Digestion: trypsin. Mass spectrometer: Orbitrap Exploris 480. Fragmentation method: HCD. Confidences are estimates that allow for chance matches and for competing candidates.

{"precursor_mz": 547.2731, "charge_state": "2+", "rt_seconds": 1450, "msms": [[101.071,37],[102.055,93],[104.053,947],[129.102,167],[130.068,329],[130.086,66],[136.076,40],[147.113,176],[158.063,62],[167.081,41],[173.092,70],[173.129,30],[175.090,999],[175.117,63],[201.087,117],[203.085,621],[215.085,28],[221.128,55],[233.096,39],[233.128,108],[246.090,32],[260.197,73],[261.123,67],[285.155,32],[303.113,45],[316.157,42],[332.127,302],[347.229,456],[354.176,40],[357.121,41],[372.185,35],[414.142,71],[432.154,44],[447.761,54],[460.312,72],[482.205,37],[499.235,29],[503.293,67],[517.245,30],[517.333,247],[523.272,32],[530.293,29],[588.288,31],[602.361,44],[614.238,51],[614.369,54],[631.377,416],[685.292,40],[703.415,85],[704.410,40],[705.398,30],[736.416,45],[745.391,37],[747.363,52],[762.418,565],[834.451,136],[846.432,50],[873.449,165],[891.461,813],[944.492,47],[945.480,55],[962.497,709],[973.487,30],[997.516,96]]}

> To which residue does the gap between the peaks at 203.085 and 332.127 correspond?
The difference is 129.042, which corresponds to glutamate (E), residue mass 129.043.

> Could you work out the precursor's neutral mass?
In daltons, 1092.532, from (m/z − 1.00728) × 2.

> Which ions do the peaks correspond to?
102.055 -> imm(E) | 104.053 -> imm(M) | 129.102 -> y1-18 | 130.086 -> y1-17 | 147.113 -> y1 | 173.092 -> internal AE-28 | 175.090 -> a2 | 201.087 -> internal AE | 203.085 -> b2 | 246.090 -> internal MN | 260.197 -> y2 | 285.155 -> internal NGI | 303.113 -> internal MNG | 332.127 -> b3 | 347.229 -> y3 | 372.185 -> internal NGIS | 432.154 -> internal EMNG | 460.312 -> y4 | 517.333 -> y5 | 631.377 -> y6 | 745.391 -> y7-17 | 762.418 -> y7 | 873.449 -> y8-18 | 891.461 -> y8 | 944.492 -> y9-18 | 962.497 -> y9

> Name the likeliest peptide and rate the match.
MAEMNGISLK, confident

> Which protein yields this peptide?
Phosphate acetyltransferase (Amuc_1428, B2UKX7), residues 65 to 74.

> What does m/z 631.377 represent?
m/z 631.377 is labelled y6, which refers to the last 6 residues (NGISLK), charge 1+.

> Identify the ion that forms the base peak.
For m/z 175.090, the assignment is a2: the first 2 residues (MA), charge 1+, minus CO.

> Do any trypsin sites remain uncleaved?
No missed sites.